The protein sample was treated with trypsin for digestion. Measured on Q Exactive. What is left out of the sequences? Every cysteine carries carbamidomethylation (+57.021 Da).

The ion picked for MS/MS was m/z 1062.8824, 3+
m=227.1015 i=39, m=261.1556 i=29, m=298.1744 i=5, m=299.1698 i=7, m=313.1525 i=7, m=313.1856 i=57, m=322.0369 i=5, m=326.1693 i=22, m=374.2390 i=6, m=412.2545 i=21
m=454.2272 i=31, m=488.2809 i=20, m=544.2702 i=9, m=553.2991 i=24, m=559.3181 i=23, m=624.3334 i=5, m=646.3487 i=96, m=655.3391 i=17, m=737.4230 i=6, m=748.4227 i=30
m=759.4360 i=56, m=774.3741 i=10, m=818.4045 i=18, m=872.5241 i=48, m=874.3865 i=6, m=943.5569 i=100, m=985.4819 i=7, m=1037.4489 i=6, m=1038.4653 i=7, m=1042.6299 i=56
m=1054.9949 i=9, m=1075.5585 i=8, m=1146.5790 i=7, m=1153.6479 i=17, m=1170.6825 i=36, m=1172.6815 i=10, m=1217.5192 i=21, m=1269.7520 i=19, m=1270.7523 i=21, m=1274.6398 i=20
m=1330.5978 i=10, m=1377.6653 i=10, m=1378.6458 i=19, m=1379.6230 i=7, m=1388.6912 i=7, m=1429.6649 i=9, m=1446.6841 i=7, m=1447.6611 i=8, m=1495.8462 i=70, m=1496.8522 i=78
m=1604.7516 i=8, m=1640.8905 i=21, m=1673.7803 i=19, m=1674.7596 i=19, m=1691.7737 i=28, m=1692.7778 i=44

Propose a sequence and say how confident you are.
AQIVNEYKQAEGDTGSPEVQVALLSANINK - near certain, 99%

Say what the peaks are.
* 227.1015 = internal PE
* 261.1556 = y2
* 299.1698 = internal QVA
* 313.1856 = b3
* 326.1693 = internal PEV
* 374.2390 = y3
* 412.2545 = b4
* 454.2272 = internal PEVQ
* 488.2809 = y4
* 553.2991 = internal PEVQV
* 559.3181 = y5
* 624.3334 = internal PEVQVA
* 646.3487 = y6
* 655.3391 = b6
* 748.4227 = y14 2+
* 759.4360 = y7
* 774.3741 = b14 2+
* 818.4045 = b7
* 872.5241 = y8
* 943.5569 = y9
* 1042.6299 = y10
* 1153.6479 = y11-NH3
* 1170.6825 = y11
* 1269.7520 = y12
* 1270.7523 = y12 M+1
* 1274.6398 = b11
* 1429.6649 = b13-NH3
* 1446.6841 = b13
* 1495.8462 = y14
* 1496.8522 = y14 M+1
* 1604.7516 = b15
* 1673.7803 = b16-H2O
* 1674.7596 = b16-NH3
* 1691.7737 = b16
* 1692.7778 = b16 M+1

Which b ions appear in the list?
b3, b4, b6, b7, b11, b13, b14, b15 and b16.

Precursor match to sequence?
Calc. m/z 1062.8808, error +1.5 ppm.

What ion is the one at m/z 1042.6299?
At m/z 1042.6299 the ion is y10, which denotes the last 10 residues (VALLSANINK), charge 1+.